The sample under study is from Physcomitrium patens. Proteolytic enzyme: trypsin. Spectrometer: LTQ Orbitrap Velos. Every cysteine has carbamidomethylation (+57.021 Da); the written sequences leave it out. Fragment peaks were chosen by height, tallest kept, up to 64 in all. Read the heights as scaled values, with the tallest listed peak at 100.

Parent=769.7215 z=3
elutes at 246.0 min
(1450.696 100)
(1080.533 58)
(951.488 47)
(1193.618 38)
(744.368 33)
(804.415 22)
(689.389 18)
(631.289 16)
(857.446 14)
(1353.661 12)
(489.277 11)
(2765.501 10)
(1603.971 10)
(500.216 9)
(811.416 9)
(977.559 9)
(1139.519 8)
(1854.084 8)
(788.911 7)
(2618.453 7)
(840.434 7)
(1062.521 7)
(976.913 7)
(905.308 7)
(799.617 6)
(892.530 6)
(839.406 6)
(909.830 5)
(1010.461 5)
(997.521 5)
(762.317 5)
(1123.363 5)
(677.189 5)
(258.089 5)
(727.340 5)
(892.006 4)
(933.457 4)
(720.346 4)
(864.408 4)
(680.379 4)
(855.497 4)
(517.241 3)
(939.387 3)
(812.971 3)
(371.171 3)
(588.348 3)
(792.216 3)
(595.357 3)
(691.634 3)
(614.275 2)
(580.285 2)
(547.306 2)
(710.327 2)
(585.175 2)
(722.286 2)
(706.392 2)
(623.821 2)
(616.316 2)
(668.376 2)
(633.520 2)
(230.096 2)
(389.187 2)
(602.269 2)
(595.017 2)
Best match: M(+15.99)IQQNLIPCIEFDTVGAVSR
ID confidence: 99%
Calculated mass: 2306.1399 Da
Matched intensity: 68%
Precursor neutral mass: 2306.143 Da
Residues the ladder does not order: M1-Q3, G16-R20
Annotated peaks:
(1450.696 100) y13
(1080.533 58) y10
(951.488 47) y9
(1193.618 38) y11
(744.368 33) b6
(804.415 22) y8
(689.389 18) y7
(631.289 16) b5
(857.446 14) b7
(1353.661 12) y12
(489.277 11) y5
(2765.501 10) ?
(1603.971 10) ?
(500.216 9) b4-NH3
(811.416 9) ?
(977.559 9) ?
(1139.519 8) ?
(1854.084 8) ?
(788.911 7) ?
(2618.453 7) ?
(840.434 7) b7-NH3
(1062.521 7) y10-H2O
(976.913 7) ?
(905.308 7) ?
(799.617 6) ?
(892.530 6) ?
(839.406 6) ?
(909.830 5) ?
(1010.461 5) ?
(997.521 5) ?
(762.317 5) ?
(1123.363 5) ?
(677.189 5) ?
(258.089 5) int PC
(727.340 5) b6-NH3
(892.006 4) ?
(933.457 4) ?
(720.346 4) ?
(864.408 4) ?
(680.379 4) ?
(855.497 4) ?
(517.241 3) b4
(939.387 3) ?
(812.971 3) ?
(371.171 3) b3-H2O
(588.348 3) y6
(792.216 3) ?
(595.357 3) ?
(691.634 3) ?
(614.275 2) ?
(580.285 2) ?
(547.306 2) ?
(710.327 2) ?
(585.175 2) ?
(722.286 2) ?
(706.392 2) ?
(623.821 2) ?
(616.316 2) ?
(668.376 2) ?
(633.520 2) ?
(230.096 2) int PC-CO
(389.187 2) b3
(602.269 2) ?
(595.017 2) ?